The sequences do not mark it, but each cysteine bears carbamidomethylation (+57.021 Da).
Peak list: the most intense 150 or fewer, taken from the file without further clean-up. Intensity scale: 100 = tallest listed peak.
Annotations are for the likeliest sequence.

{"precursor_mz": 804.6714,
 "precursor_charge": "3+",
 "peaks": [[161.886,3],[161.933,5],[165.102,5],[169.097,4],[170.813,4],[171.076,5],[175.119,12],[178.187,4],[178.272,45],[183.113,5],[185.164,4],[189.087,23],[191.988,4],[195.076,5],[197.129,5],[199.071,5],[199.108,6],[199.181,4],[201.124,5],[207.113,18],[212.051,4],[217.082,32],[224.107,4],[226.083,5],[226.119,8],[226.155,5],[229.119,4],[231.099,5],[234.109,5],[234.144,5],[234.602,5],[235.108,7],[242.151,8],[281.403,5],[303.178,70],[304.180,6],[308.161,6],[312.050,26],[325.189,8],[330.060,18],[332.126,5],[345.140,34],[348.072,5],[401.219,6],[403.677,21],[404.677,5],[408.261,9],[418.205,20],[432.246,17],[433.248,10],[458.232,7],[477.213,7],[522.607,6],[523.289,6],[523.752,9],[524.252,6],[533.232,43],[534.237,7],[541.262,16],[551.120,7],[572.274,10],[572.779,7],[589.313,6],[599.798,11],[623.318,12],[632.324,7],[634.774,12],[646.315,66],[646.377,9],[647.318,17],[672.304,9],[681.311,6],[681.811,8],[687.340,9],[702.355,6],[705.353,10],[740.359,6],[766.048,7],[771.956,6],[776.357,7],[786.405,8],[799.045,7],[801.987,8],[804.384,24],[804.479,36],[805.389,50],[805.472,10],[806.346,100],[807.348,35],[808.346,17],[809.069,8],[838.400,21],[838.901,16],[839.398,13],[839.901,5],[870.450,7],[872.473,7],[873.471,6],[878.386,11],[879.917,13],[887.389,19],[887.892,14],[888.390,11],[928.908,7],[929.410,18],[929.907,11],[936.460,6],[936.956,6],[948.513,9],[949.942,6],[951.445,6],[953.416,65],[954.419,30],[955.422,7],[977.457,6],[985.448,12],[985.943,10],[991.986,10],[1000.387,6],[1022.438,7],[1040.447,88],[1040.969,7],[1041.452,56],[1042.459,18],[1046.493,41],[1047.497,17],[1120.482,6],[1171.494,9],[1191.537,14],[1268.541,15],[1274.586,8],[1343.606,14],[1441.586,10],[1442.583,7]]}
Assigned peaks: y1 175.119, y2 303.178, y3 418.205, y4 533.232, y5 646.315, y6 806.346, y6^2 403.677, y7 953.416, y7^2 477.213, y8 1040.447, y9 1171.494, y10 1268.541, y10^2 634.774, y14^2 887.389, b2 217.082, b3 345.140, y8-18 1022.438, y14-98^2 838.400, y14-18^2 878.386, y15-98^2 928.908, y16-98^2 985.448, b2-18 199.071, b5-98 541.262, b9-98 1046.493, b9-98^2 523.752, b10-98^2 572.274, b11-98 1274.586, b12-18 1441.586, b12-98^2 681.311, a2 189.087, int(LD-28) 201.124, int(SF-28) 207.113, int(PK) 226.155, int(LD) 229.119, int(SF) 235.108, int(QL) 242.151, y2 13C 304.180, b9-98^2 13C 524.252, y4 13C 534.237, b10-98^2 13C 572.779, y5 13C 647.318, b12-98^2 13C 681.811, y6 13C 807.348, y6 13C2 808.346, y14-98^2 13C 838.901, y14-98^2 13C2 839.398, y14-98^2 13C3 839.901, y14^2 13C 887.892, y14^2 13C2 888.390, y7 13C 954.419, y7 13C2 955.422, y16-98^2 13C 985.943, y8 13C 1041.452, y8 13C2 1042.459, b9-98 13C 1047.497, b12-18 13C 1442.583
Possible sequences:
* SEQLT(+79.97)PKLS(+79.97)PMSFCLDDQR 0.99
Chemical formula: C95H156N26O39P2S2; Explained intensity: 62%; Bonds covered: 13 of 18; Observed mass: 2410.992 Da

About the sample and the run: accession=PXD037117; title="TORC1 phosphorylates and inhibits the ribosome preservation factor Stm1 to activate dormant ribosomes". The study covers Saccharomyces cerevisiae and Homo sapiens. Analysis was carried out on Orbitrap Fusion Lumos.